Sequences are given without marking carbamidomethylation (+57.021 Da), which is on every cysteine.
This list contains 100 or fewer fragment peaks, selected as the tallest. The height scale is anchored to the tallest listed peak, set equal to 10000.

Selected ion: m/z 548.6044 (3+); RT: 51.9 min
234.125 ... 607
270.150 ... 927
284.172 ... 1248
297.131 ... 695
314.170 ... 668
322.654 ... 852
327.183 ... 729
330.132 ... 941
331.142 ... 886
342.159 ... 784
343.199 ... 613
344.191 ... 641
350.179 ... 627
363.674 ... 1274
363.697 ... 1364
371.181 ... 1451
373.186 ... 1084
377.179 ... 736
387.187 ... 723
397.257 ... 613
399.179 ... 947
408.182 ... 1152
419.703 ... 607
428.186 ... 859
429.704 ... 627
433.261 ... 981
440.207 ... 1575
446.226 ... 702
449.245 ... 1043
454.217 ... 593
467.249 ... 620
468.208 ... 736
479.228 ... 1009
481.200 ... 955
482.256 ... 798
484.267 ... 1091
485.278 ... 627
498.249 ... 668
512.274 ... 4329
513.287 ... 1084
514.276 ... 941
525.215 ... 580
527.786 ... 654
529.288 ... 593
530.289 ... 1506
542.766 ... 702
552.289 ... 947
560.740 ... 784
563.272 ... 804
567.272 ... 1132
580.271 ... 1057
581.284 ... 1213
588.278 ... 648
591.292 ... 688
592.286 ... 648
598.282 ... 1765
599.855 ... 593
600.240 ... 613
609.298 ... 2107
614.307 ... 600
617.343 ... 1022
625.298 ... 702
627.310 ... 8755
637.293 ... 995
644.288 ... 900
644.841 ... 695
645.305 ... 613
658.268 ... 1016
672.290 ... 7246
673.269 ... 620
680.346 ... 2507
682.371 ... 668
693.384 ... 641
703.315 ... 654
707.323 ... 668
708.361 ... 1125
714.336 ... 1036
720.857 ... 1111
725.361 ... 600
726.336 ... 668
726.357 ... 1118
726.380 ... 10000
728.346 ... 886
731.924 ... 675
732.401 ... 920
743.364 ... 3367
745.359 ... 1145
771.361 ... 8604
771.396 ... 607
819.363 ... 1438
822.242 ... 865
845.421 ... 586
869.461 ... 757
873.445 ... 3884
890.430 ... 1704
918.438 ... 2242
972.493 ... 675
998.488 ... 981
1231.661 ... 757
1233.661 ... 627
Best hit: GFGHICVFVDDLHK [99%]
Chemical formula: C75H110N20O20S; Cleavages seen: 8 of 13; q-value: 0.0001; Measured neutral mass: 1642.791 Da
Peak annotations:
y(2): 284.172
y(3): 397.257
y(4): 512.274
y(5): 627.310
y(6): 726.380
y(6)^2: 363.697
y(7): 873.445
b(4): 399.179
b(6): 672.290
b(7): 771.361
b(8): 918.438
y(5)-18: 609.298
y(6)-18: 708.361
y(10)-18^2: 614.307
b(7)-18^2: 377.179
a(3): 234.125
a(4): 371.181
a(7): 743.364
a(8): 890.430
int(VDD): 330.132
int(FGH): 342.159

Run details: The sample is from Adineta vaga. Recorded for this sample: material: whole animal soluble protein extract. Digestion of the proteins employed trypsin. The experiment used timsTOF Pro as its mass spectrometer.